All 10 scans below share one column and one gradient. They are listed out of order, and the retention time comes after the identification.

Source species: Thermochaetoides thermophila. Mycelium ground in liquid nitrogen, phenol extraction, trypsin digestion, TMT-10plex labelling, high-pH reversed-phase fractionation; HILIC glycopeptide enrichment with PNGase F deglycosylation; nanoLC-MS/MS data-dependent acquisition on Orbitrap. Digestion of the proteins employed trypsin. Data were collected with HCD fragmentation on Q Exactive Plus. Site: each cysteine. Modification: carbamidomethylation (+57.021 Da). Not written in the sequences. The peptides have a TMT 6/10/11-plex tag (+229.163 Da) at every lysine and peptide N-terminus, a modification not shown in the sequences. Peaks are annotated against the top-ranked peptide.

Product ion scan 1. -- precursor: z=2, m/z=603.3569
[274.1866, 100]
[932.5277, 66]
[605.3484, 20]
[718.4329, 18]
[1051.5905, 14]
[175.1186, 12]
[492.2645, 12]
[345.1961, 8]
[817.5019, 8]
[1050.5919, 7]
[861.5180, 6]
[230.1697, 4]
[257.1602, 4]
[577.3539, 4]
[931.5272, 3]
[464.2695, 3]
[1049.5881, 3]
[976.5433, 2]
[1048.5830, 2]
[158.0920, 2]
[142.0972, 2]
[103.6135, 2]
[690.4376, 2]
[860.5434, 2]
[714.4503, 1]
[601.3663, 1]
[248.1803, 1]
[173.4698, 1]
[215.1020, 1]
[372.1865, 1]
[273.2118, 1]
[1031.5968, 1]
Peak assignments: 175.1186 y1+; 274.1866 y2+; 601.3663 y5+; 714.4503 y6+; 861.5180 y7+; 345.1961 b1+; 492.2645 b2+; 605.3484 b3+; 718.4329 b4+; 817.5019 b5+; 932.5277 b6+; 1031.5968 b7+; 158.0920 y1-NH3+; 257.1602 y2-NH3+; 372.1865 y3-NH3+; 464.2695 a2+; 577.3539 a3+; 690.4376 a4+; 215.1020 internal VD; 230.1697 intact tag
Possible peptides: {"DFILVDVR": "99%"}
Retention time: 28.6 min

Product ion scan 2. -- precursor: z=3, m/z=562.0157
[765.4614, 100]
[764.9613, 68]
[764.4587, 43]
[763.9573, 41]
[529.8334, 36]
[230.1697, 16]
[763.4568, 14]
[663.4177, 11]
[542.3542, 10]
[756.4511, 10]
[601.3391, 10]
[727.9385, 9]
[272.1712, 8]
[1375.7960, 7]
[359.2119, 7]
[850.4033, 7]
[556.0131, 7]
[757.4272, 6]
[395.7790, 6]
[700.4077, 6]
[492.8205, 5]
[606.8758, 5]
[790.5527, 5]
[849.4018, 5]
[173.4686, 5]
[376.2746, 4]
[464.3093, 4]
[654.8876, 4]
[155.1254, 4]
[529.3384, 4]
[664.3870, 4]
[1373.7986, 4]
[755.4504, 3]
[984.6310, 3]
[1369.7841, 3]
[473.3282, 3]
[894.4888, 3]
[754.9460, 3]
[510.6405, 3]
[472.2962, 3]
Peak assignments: 376.2746 y1+; 790.5527 y3+; 395.7790 y3++; 464.3093 y4++; 984.6310 y5+; 492.8205 y5++; 542.3542 y6++; 606.8758 y7++; 663.4177 y8++; 359.2119 b1+; 472.2962 b2+; 601.3391 b3+; 700.4077 b4+; 757.4272 b5+; 894.4888 b6+; 654.8876 b8++; 556.0131 precursor-H2O+++; 230.1697 intact tag
Possible peptides: {"EIEVGHGKK": "99%"}
Retention time: 10.6 min

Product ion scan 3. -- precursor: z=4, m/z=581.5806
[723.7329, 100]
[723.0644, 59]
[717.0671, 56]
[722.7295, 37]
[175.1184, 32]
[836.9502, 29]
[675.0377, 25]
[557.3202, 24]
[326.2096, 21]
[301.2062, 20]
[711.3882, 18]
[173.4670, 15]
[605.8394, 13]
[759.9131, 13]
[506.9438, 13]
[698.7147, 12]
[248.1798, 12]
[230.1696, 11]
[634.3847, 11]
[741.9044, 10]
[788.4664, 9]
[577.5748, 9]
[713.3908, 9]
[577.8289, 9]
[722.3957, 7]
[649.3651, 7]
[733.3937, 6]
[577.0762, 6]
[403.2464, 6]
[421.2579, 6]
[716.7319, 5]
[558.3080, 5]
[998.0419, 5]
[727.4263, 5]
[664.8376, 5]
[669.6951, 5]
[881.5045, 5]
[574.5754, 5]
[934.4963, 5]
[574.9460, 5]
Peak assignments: 175.1184 y1+; 421.2579 y5++; 711.3882 y11++; 759.9131 y12++; 506.9438 y12+++; 836.9502 y14++; 558.3080 y14+++; 675.0377 y17+++; 301.2062 b1+; 326.2096 b4++; 403.2464 b6++; 557.3202 b9++; 649.3651 b11++; 713.3908 b12++; 741.9044 b13++; 717.0671 b17+++; 727.4263 y4-NH3+; 881.5045 y6-NH3+; 634.3847 b4-NH3+; 788.4664 b6-NH3+; 733.3937 b13-NH3++; 577.0762 precursor-H2O++++; 230.1696 intact tag
Possible peptides: {"APPRPGPPNPSQGPPKDR": "99%"}
Retention time: 9.1 min

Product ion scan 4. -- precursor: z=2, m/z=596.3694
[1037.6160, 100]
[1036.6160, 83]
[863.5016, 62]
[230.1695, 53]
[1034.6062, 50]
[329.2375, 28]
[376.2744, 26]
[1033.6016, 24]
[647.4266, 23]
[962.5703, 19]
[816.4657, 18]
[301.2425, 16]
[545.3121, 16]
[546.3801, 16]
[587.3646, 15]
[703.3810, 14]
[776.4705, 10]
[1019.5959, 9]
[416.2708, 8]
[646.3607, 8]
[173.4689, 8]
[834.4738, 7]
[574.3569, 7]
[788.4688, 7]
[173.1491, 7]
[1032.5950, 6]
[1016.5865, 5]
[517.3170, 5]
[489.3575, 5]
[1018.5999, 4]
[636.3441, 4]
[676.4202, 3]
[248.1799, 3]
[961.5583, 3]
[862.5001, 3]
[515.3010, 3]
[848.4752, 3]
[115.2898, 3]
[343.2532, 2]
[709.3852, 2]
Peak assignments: 376.2744 y1+; 489.3575 y2+; 546.3801 y3+; 647.4266 y4+; 776.4705 y5+; 863.5016 y6+; 329.2375 b1+; 416.2708 b2+; 545.3121 b3+; 646.3607 b4+; 703.3810 b5+; 816.4657 b6+; 301.2425 a1+; 517.3170 a3+; 788.4688 a6+; 587.3646 precursor-H2O++; 230.1695 intact tag
Possible peptides: {"VSETGIK": "99%"}
Retention time: 14.2 min

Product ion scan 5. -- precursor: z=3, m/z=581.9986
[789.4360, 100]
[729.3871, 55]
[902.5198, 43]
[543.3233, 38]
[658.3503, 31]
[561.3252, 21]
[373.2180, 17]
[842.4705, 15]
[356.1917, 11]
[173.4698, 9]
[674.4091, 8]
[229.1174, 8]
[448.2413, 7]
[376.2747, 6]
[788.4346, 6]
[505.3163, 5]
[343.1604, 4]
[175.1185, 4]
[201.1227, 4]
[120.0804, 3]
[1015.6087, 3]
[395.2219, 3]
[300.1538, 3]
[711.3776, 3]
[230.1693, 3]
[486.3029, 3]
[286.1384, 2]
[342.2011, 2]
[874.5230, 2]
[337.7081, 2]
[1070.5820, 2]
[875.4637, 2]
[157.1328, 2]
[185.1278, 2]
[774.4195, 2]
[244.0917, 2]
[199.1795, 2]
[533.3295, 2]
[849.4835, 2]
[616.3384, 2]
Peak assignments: 175.1185 y1+; 373.2180 y3+; 486.3029 y4+; 543.3233 y5+; 658.3503 y6+; 729.3871 y7+; 842.4705 y8+; 1070.5820 y10+; 448.2413 b2+; 561.3252 b3+; 674.4091 b4+; 789.4360 b5+; 902.5198 b6+; 1015.6087 b7+; 356.1917 y3-NH3+; 711.3776 y7-H2O+; 533.3295 a3+; 874.5230 a6+; 157.1328 internal LA-CO; 185.1278 internal LA; 201.1227 internal LD-CO; 229.1174 internal LD; 244.0917 internal ADG; 286.1384 internal DGL; 300.1538 internal LAD; 342.2011 internal LLD; 230.1693 intact tag
Possible peptides: {"SMLLDLLADGLPTR": "99%"}
Retention time: 35.9 min

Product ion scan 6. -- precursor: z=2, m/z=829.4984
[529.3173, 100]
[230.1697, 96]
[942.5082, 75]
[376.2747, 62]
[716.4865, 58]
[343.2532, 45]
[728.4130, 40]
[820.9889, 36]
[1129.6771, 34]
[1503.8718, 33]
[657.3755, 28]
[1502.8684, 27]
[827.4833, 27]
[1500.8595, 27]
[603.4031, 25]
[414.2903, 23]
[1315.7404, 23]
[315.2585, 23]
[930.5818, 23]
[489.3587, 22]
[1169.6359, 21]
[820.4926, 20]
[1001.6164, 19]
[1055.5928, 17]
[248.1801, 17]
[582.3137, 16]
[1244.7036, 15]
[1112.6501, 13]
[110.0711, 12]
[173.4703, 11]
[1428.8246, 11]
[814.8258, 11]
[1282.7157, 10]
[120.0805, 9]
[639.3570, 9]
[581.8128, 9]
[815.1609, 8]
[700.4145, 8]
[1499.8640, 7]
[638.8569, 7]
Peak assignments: 376.2747 y1+; 489.3587 y2+; 603.4031 y3+; 716.4865 y4+; 930.5818 y6+; 1001.6164 y7+; 1129.6771 y8+; 1244.7036 y9+; 1315.7404 y10+; 343.2532 b1+; 414.2903 b2+; 529.3173 b3+; 657.3755 b4+; 728.4130 b5+; 827.4833 b6+; 942.5082 b7+; 1055.5928 b8+; 1169.6359 b9+; 1282.7157 b10+; 1112.6501 y8-NH3+; 315.2585 a1+; 700.4145 a5+; 820.4926 precursor-H2O++; 820.9889 precursor-NH3++; 230.1697 intact tag
Possible peptides: {"LADQAVDLNLK": "99%"}
Retention time: 25.1 min

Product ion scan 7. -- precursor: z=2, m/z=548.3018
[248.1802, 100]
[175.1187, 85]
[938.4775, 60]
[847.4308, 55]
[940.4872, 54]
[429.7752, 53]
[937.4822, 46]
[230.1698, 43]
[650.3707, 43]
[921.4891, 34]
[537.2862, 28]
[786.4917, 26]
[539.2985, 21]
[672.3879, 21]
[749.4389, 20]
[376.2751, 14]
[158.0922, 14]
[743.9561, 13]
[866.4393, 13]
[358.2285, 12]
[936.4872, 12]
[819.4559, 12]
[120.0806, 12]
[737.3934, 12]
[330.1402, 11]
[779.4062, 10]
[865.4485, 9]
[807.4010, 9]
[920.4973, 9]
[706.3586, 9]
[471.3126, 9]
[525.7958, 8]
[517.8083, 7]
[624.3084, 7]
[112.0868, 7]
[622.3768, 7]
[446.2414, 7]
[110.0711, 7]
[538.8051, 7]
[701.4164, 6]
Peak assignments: 175.1187 y1+; 779.4062 y7+; 537.2862 b3+; 650.3707 b4+; 749.4389 b5+; 921.4891 b7+; 158.0922 y1-NH3+; 330.1402 y3-NH3+; 622.3768 a4+; 539.2985 precursor-H2O++; 112.0868 immonium R-NH3; 230.1698 intact tag
Possible peptides: {"SGYLVGDR": "99%"}
Retention time: 14.4 min

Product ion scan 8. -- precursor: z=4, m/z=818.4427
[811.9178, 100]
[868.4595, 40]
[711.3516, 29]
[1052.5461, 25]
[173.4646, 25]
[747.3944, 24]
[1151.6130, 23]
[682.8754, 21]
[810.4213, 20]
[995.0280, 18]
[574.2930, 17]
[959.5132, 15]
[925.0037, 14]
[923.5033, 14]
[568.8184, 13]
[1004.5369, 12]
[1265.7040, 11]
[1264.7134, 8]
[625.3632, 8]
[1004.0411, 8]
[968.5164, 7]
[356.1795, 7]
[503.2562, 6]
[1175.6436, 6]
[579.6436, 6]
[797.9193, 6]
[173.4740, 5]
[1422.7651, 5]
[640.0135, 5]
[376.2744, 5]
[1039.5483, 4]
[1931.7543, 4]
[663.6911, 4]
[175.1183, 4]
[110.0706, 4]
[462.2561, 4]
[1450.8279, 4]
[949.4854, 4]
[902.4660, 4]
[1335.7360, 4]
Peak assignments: 175.1183 y1+; 503.2562 y4+; 574.2930 y5+; 711.3516 y6+; 356.1795 y6++; 810.4213 y7+; 923.5033 y8+; 462.2561 y8++; 1052.5461 y9+; 1151.6130 y10+; 1335.7360 y12+; 1422.7651 y13+; 568.8184 b6++; 625.3632 b7++; 682.8754 b8++; 747.3944 b9++; 811.9178 b10++; 868.4595 b11++; 925.0037 b12++; 968.5164 b13++; 1004.0411 b14++; 959.5132 b13-H2O++; 995.0280 b14-H2O++; 110.0706 immonium H; 1004.5369 b14++ M+1
Possible peptides: {"KFETGDLDEEILSAIVEIVHAAQER": "99%"}
Retention time: 38.4 min

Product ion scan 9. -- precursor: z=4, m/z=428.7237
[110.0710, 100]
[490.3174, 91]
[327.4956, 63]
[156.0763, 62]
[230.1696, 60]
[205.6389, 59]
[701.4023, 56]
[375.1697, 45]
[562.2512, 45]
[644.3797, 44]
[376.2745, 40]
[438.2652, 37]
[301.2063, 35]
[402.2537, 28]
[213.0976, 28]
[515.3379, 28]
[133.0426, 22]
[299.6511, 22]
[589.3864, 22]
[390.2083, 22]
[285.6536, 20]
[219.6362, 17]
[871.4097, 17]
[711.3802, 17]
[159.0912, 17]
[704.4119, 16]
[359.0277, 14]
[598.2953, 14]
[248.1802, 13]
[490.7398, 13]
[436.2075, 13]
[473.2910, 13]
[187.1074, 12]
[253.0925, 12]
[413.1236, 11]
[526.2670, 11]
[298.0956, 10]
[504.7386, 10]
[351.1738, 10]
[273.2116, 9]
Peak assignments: 376.2745 y1+; 490.3174 y2+; 589.3864 y3+; 704.4119 y4+; 301.2063 b1+; 438.2652 b2+; 219.6362 b2++; 598.2953 b3+; 299.6511 b3++; 711.3802 b4+; 871.4097 b5+; 436.2075 b5++; 504.7386 b6++; 562.2512 b7++; 375.1697 b7+++; 473.2910 y2-NH3+; 273.2116 a1+; 253.0925 internal HD; 298.0956 internal HC; 413.1236 internal CHD; 110.0710 immonium H; 133.0426 immonium C(cam); 230.1696 intact tag
Possible peptides: {"AHCLCHDVNK": "99%"}
Retention time: 8.5 min

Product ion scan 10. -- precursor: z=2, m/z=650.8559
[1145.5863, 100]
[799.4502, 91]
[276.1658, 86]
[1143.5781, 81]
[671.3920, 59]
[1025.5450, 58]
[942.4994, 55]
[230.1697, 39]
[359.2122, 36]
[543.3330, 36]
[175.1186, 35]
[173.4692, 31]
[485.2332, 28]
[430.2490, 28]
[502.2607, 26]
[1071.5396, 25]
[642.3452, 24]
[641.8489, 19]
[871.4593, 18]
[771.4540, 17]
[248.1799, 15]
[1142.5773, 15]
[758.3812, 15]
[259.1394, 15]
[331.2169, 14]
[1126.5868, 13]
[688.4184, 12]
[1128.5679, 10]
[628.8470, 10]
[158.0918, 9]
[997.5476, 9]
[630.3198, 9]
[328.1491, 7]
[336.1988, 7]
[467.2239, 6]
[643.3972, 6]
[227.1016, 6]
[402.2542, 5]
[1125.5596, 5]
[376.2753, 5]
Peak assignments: 175.1186 y1+; 276.1658 y2+; 502.2607 y4+; 630.3198 y5+; 758.3812 y6+; 871.4593 y7+; 942.4994 y8+; 359.2122 b1+; 430.2490 b2+; 543.3330 b3+; 671.3920 b4+; 799.4502 b5+; 1025.5450 b7+; 1126.5868 b8+; 158.0918 y1-NH3+; 259.1394 y2-NH3+; 485.2332 y4-NH3+; 331.2169 a1+; 402.2542 a2+; 643.3972 a4+; 771.4540 a5+; 997.5476 a7+; 641.8489 precursor-H2O++; 642.3452 precursor-NH3++; 227.1016 internal PE; 328.1491 internal PET; 230.1697 intact tag
Possible peptides: {"EALQQPETR": "99%"}
Retention time: 10.2 min